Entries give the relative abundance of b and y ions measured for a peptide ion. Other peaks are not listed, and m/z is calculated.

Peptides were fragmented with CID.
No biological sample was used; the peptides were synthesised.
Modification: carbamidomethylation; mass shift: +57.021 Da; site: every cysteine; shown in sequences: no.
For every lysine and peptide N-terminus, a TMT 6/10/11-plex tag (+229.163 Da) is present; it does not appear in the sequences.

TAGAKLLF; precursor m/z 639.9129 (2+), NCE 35
331.218 ... 6% "b1"
402.255 ... 4% "b2"
410.778 ... 1% "y5^2"
444.289 ... 18% "b5^2"
459.276 ... 21% "b3"
474.808 ... 12% "y7^2"
500.831 ... 68% "b6^2"
530.314 ... 13% "b4"
557.373 ... 100% "b7^2"
749.512 ... 3% "y4"
820.549 ... 1% "y5"
877.571 ... 8% "y6"
887.571 ... 1% "b5"
948.608 ... 10% "y7"

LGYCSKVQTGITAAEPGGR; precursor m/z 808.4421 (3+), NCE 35
343.254 ... 6% "b1"
386.215 ... 52% "y4"
400.276 ... 4% "b2"
515.257 ... 4% "y5"
563.339 ... 6% "b3"
584.333 ... 10% "b6^2"
586.294 ... 8% "y6"
628.833 ... 1% "y13^2"
633.868 ... 15% "b7^2"
657.331 ... 9% "y7"
697.897 ... 36% "b8^2"
723.370 ... 7% "b4"
748.421 ... 21% "b9^2"
758.379 ... 19% "y8"
776.932 ... 68% "b10^2"
833.474 ... 26% "b11^2"
850.978 ... 6% "y15^2"
871.463 ... 8% "y9"
883.997 ... 24% "b12^2"
919.516 ... 22% "b13^2"
928.485 ... 13% "y10"
930.994 ... 7% "y16^2"
955.034 ... 37% "b14^2"
1012.525 ... 7% "y17^2"
1019.556 ... 100% "b15^2"
1029.532 ... 13% "y11"
1041.036 ... 30% "y18^2"
1068.082 ... 2% "b16^2"
1096.593 ... 2% "b17^2"
1125.104 ... 9% "b18^2"
1157.591 ... 7% "y12"
1167.660 ... 2% "b6"
1256.659 ... 4% "y13"
1266.728 ... 3% "b7"
1394.787 ... 2% "b8"

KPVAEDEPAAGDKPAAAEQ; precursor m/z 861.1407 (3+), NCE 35
294.218 ... 1% "b1^2"
392.278 ... 2% "b3^2"
427.797 ... 5% "b4^2"
492.318 ... 9% "b5^2"
529.788 ... 2% "y8^2"
549.832 ... 100% "b6^2"
586.283 ... 17% "y6"
587.428 ... 17% "b1"
593.817 ... 1% "y10^2"
614.353 ... 46% "b7^2"
662.879 ... 15% "b8^2"
677.862 ... 20% "y12^2"
684.481 ... 3% "b2"
698.398 ... 54% "b9^2"
733.916 ... 35% "b10^2"
762.427 ... 11% "b11^2"
783.549 ... 2% "b3"
819.941 ... 63% "b12^2"
899.936 ... 1% "y16^2"
943.541 ... 27% "y7"
983.629 ... 5% "b5"
998.570 ... 88% "b13^2"
1058.568 ... 5% "y8"
1082.615 ... 6% "b15^2"
1098.656 ... 17% "b6"
1115.589 ... 22% "y9"
1118.133 ... 11% "b16^2"
1153.652 ... 14% "b17^2"
1186.627 ... 9% "y10"
1218.173 ... 12% "b18^2"
1227.698 ... 27% "b7"
1257.664 ... 4% "y11"
1354.716 ... 14% "y12"
1395.788 ... 3% "b9"
1466.826 ... 7% "b10"
1483.759 ... 8% "y13"
1598.786 ... 2% "y14"
1638.874 ... 3% "b12"

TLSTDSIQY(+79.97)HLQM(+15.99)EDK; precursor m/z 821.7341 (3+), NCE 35
331.218 ... 9% "b1"
376.276 ... 94% "y1"
384.194 ... 2% "y4^2"
444.302 ... 19% "b2"
448.223 ... 5% "y5^2"
491.303 ... 27% "y2"
504.765 ... 14% "y6^2"
531.334 ... 10% "b3"
573.295 ... 44% "y7^2"
620.345 ... 25% "y3"
632.382 ... 10% "b4"
694.810 ... 18% "y8^2"
728.340 ... 78% "b10^2"
747.409 ... 100% "b5"
758.839 ... 62% "y9^2"
767.381 ... 47% "y4"
784.882 ... 92% "b11^2"
815.381 ... 13% "y10^2"
834.441 ... 16% "b6"
848.911 ... 22% "b12^2"
858.897 ... 49% "y11^2"
895.439 ... 36% "y5"
916.410 ... 14% "y12^2"
922.429 ... 21% "b13^2"
947.525 ... 21% "b7"
986.950 ... 14% "b14^2"
1008.523 ... 30% "y6"
1010.450 ... 20% "y14^2"
1044.463 ... 60% "b15^2"
1066.992 ... 9% "y15^2"
1075.583 ... 34% "b8"
1145.582 ... 26% "y7"
1318.613 ... 16% "b9"
1388.612 ... 3% "y8"
1455.672 ... 6% "b10"

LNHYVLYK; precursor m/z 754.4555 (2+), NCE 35
343.254 ... 9% "b1"
376.276 ... 100% "y1"
457.297 ... 15% "b2"
457.781 ... 4% "y5^2"
526.311 ... 2% "y6^2"
539.339 ... 28% "y2"
566.821 ... 12% "b7^2"
583.332 ... 29% "y7^2"
594.356 ... 25% "b3"
652.423 ... 31% "y3"
757.419 ... 6% "b4"
856.488 ... 22% "b5"
914.555 ... 25% "y5"
969.572 ... 16% "b6"
1051.614 ... 18% "y6"
1132.635 ... 13% "b7"
1165.657 ... 16% "y7"

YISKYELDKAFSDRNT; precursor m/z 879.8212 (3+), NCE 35
390.210 ... 19% "y3"
393.234 ... 8% "b1"
475.807 ... 2% "b4^2"
505.237 ... 2% "y4"
506.318 ... 5% "b2"
557.339 ... 3% "b5^2"
584.320 ... 55% "y8^2"
592.269 ... 4% "y5"
593.350 ... 3% "b3"
621.860 ... 8% "b6^2"
641.833 ... 3% "y9^2"
678.402 ... 6% "b7^2"
698.375 ... 12% "y10^2"
735.916 ... 35% "b8^2"
739.337 ... 6% "y6"
762.896 ... 3% "y11^2"
810.374 ... 8% "y7"
844.428 ... 5% "y12^2"
914.545 ... 7% "b9^2"
950.063 ... 7% "b10^2"
950.608 ... 11% "b4"
1023.057 ... 1% "y13^2"
1023.598 ... 8% "b11^2"
1067.114 ... 15% "b12^2"
1113.671 ... 5% "b5"
1123.115 ... 14% "y15^2"
1124.627 ... 100% "b13^2"
1167.632 ... 27% "y8"
1202.678 ... 2% "b14^2"
1242.714 ... 58% "b6"
1282.659 ... 2% "y9"
1355.797 ... 3% "b7"
1395.743 ... 3% "y10"
1470.824 ... 36% "b8"
1687.849 ... 1% "y12"

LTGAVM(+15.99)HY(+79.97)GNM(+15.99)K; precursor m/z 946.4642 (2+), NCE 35
343.254 ... 11% "b1"
376.276 ... 13% "y1"
444.302 ... 13% "b2"
501.323 ... 12% "b3"
523.311 ... 6% "y2"
572.361 ... 29% "b4"
611.253 ... 3% "y7^2"
628.291 ... 2% "b9^2"
637.354 ... 4% "y3"
671.429 ... 45% "b5"
685.312 ... 2% "b10^2"
694.376 ... 15% "y4"
696.306 ... 1% "y9^2"
724.817 ... 2% "y10^2"
758.830 ... 2% "b11^2"
775.341 ... 26% "y11^2"
818.464 ... 20% "b6"
937.405 ... 100% "y5"
955.523 ... 6% "b7"
1074.464 ... 16% "y6"
1198.553 ... 7% "b8"
1221.500 ... 12% "y7"
1255.574 ... 2% "b9"
1320.568 ... 12% "y8"
1369.617 ... 8% "b10"
1391.605 ... 6% "y9"
1448.626 ... 8% "y10"
1516.653 ... 8% "b11"
1549.674 ... 12% "y11"

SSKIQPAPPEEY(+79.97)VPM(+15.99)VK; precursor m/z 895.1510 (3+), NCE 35
317.202 ... 1% "b1"
360.220 ... 1% "y4^2"
376.276 ... 7% "y1"
381.250 ... 2% "b3^2"
437.792 ... 4% "b4^2"
475.344 ... 4% "y2"
501.821 ... 33% "b5^2"
550.347 ... 6% "b6^2"
585.866 ... 46% "b7^2"
634.392 ... 5% "b8^2"
708.838 ... 5% "y9^2"
719.432 ... 28% "y4"
747.440 ... 10% "b10^2"
757.364 ... 100% "y10^2"
761.492 ... 2% "b3"
792.883 ... 1% "y11^2"
811.961 ... 6% "b11^2"
818.501 ... 4% "y5"
841.409 ... 23% "y12^2"
874.576 ... 95% "b4"
933.476 ... 11% "b12^2"
983.010 ... 39% "b13^2"
1002.635 ... 17% "b5"
1061.530 ... 3% "y6"
1099.688 ... 2% "b6"
1105.054 ... 2% "b15^2"
1140.609 ... 2% "y15^2"
1154.589 ... 6% "b16^2"
1170.725 ... 59% "b7"
1184.125 ... 3% "y16^2"
1190.573 ... 2% "y7"
1319.616 ... 2% "y8"
1416.668 ... 6% "y9"
1513.721 ... 12% "y10"
1681.811 ... 3% "y12"